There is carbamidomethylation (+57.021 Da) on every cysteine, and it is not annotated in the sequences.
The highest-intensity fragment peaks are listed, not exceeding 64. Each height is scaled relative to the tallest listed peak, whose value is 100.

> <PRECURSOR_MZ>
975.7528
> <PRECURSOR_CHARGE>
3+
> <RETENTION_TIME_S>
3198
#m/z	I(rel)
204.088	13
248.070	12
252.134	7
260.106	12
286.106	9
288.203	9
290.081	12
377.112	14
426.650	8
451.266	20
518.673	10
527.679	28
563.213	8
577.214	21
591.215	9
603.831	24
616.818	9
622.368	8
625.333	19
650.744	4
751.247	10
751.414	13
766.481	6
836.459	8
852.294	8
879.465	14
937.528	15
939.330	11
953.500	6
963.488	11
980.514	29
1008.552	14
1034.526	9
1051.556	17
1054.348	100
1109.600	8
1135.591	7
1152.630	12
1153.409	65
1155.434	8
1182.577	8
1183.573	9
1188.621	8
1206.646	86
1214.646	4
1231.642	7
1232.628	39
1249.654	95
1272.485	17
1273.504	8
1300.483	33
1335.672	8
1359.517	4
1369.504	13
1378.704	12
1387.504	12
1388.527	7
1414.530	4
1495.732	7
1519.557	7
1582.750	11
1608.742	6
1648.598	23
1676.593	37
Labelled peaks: 288.203 y2; 451.266 y3; 622.368 y4; 751.414 y5; 879.465 y6; 980.514 y7; 1051.556 y8; 1249.654 y10; 625.333 y10 2+; 1378.704 y11; 591.215 b5; 751.247 b6; 852.294 b7; 426.650 b7 2+; 939.330 b8; 1054.348 b9; 527.679 b9 2+; 1153.409 b10; 577.214 b10 2+; 1300.483 b11; 650.744 b11 2+; 1387.504 b12; 1676.593 b14; 963.488 y7-NH3; 1034.526 y8-NH3; 1135.591 y9-NH3; 1231.642 y10-H2O; 1232.628 y10-NH3; 616.818 y10-NH3 2+; 1608.742 y13-NH3; 518.673 b9-H2O 2+; 1369.504 b12-H2O; 1272.485 a11; 1359.517 a12; 1648.598 a14; 248.070 internal-SC; 290.081 internal-CE; 377.112 internal-SCE
Best hit: RCGGCCTSDVFSCEPTATQEK(+43.01)YLR, probability 90%
Precursor error: +1.9 ppm
Bond coverage: 17 of 23
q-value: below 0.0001
From protein: Platelet-derived growth factor (PDGF) family profile domain-containing protein (DPMN_116218, A0A9D4QTC7)
Protein positions: 109-132
Organism: Dreissena polymorpha
Stretches of unproven order: R1-C5, P15-T16, L23-R24

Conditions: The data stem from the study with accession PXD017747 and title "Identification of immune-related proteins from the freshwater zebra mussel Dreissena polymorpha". In terms of species, the sample is from Dreissena polymorpha. The proteins were cleaved with trypsin. MS instrument: Q Exactive HF.